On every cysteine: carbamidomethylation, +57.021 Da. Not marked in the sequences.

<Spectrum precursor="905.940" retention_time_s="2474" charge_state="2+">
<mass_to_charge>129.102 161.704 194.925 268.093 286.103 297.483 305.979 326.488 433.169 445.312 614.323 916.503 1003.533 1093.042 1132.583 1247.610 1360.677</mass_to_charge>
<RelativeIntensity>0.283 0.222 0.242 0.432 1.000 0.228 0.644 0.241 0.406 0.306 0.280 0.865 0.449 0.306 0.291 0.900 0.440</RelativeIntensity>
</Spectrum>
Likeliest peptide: DSTFLDESPSESAGLKK
ID confidence: 0.90
Lower-ranked matches: none
PTMs: none | Calculated monoisotopic mass: 1809.8632 Da | Bond coverage: 6 of 16 | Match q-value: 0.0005 | Protein match: Proton-coupled amino acid transporter 2 (SLC36A2, Q495M3) | Organism: Homo sapiens
Interpreted peaks:
mz,ion
129.102,y1-H2O
286.103,b3-H2O
433.169,b4-H2O
445.312,y4
916.503,y9
1003.533,y10
1132.583,y11
1247.610,y12
1360.677,y13

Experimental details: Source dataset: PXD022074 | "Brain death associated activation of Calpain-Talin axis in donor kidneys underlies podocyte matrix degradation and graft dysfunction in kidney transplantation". Organism: Homo sapiens. Recorded for this sample: run type: fraction series; material: kidney cortex biopsy, pooled; fraction: gel slice 06. For digestion, trypsin was used. Tandem mass spectra were obtained on Q Exactive HF.